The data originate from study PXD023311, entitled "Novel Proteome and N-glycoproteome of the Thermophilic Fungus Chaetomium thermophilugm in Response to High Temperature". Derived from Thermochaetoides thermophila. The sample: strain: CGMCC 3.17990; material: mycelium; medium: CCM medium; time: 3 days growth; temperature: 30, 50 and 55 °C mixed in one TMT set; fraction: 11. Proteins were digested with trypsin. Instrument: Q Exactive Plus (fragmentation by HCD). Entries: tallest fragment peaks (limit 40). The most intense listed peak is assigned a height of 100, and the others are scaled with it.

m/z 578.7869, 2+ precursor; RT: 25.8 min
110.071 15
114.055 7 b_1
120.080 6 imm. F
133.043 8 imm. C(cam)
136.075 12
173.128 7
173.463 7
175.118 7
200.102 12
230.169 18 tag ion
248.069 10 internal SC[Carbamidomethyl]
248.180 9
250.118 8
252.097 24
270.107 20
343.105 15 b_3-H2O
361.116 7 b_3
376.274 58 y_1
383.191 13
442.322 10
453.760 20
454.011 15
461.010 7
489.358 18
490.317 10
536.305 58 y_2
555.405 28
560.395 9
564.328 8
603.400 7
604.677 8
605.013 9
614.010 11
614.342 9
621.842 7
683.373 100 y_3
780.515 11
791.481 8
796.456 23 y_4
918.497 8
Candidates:
1. [Acetyl]-ASC[Carbamidomethyl]IFC[Carbamidomethyl]K[TMT6plex] | secure, 99%
PTMs: acetylation on the N-terminus, carbamidomethylation on C3, carbamidomethylation on C6 and a TMT 6/10/11-plex tag on K7
Elemental formula: C47[13C]4H82N11[15N]O14S2
Calculated monoisotopic mass: 1155.5619 Da
Explained intensity: 48%
Bond coverage: 5 of 6
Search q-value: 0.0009
Protein match: Adenosine 5'-monophosphoramidase HNT1 (CTHT_0017560, G0S2K6)
Location: 2-8
Precursor neutral mass: 1155.559 Da
Order not fixed by the main ion series: S2-C3